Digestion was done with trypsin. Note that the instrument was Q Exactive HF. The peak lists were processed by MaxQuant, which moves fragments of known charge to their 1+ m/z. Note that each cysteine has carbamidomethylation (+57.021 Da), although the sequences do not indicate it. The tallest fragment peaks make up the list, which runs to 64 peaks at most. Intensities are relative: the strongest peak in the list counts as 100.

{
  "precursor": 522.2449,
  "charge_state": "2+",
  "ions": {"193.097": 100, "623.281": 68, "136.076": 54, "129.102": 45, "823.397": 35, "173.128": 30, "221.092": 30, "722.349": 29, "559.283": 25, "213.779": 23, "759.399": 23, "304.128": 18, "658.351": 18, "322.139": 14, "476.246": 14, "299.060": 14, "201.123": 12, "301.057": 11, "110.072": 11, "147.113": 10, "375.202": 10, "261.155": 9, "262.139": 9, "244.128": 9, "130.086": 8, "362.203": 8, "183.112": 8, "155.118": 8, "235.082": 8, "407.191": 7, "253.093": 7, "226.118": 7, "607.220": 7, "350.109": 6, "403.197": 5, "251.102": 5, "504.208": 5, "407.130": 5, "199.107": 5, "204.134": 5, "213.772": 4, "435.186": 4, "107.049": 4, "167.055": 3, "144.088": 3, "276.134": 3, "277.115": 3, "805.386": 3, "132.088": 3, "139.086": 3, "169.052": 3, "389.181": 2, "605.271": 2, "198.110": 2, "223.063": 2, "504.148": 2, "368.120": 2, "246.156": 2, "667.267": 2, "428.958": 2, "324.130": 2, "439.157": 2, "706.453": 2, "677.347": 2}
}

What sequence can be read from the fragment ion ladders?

The precursor, m/z 522.2449 with charge state 2+, has neutral mass 1042.475 Da.

y series, read from the C-terminus, starting from water plus a proton (19.018):
y1 147.113: +128.095 = K
y2 204.134: +57.021 = G
y3 261.155: +57.021 = G
y4 362.203: +101.048 = T
y5 476.246: +114.043 = N
y6 623.281: +147.035 = M(+15.99)
y7 722.349: +99.068 = V
y8 823.397: +101.048 = T
MH+ minus the last y ion: 220.09 = a gap that may be G + Y (this step gives no order)

The b series goes from the N-terminus, and its starting value is a proton (1.007):
b2 221.092: +220.085 = a gap that may be G + Y (this step gives no order)
b3 322.139: +101.047 = T

The steps fix {220.085}TVM(+15.99)NTGGK, where a mass stands for residues that they leave open.

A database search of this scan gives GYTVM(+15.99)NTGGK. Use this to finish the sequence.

GY weighs 220.085, for the gap of 220.085.
The peptide's calculated mass is 1042.475 Da.

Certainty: almost certain
Peak annotations: y1-H2O at 129.102 | y1-NH3 at 130.086 | imm. Y at 136.076 | y1 at 147.113 | int. TV-CO at 173.128 | int. TV-H2O at 183.112 | a2 at 193.097 | int. TV at 201.123 | y2 at 204.134 | b2 at 221.092 | y3-NH3 at 244.128 | y3 at 261.155 | b3-H2O at 304.128 | b3 at 322.139 | y4 at 362.203 | b4-H2O at 403.197 | y5 at 476.246 | y6-CH4SO at 559.283 | y6-H2O at 605.271 | y6 at 623.281 | y7-CH4SO at 658.351 | y7 at 722.349 | y8-CH4SO at 759.399 | y8-H2O at 805.386 | y8 at 823.397